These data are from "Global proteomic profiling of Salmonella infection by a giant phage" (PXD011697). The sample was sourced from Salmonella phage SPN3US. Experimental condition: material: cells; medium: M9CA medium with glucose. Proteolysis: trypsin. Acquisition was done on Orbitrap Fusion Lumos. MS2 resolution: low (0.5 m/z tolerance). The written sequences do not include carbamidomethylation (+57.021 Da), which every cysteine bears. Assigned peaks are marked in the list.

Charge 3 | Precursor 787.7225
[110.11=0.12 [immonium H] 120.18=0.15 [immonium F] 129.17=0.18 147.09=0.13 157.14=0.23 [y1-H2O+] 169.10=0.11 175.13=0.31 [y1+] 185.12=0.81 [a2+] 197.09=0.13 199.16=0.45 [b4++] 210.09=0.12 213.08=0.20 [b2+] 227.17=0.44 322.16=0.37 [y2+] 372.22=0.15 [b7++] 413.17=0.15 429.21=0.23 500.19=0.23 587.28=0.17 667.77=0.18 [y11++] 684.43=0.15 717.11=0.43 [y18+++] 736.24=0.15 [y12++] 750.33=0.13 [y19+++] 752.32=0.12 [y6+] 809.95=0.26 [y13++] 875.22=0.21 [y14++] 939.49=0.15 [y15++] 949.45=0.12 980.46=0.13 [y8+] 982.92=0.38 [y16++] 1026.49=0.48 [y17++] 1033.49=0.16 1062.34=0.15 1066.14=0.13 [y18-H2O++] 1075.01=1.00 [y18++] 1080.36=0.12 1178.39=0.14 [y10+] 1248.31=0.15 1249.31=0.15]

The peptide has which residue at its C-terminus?
Arginine, written R.

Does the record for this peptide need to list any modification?
No modification to report.

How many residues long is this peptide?
20 residues long.

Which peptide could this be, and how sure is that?
LVPSSQMFHRPTPMTEAEFR, high, 99%

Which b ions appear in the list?
b2, b4 and b7.

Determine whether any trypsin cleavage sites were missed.
No, none.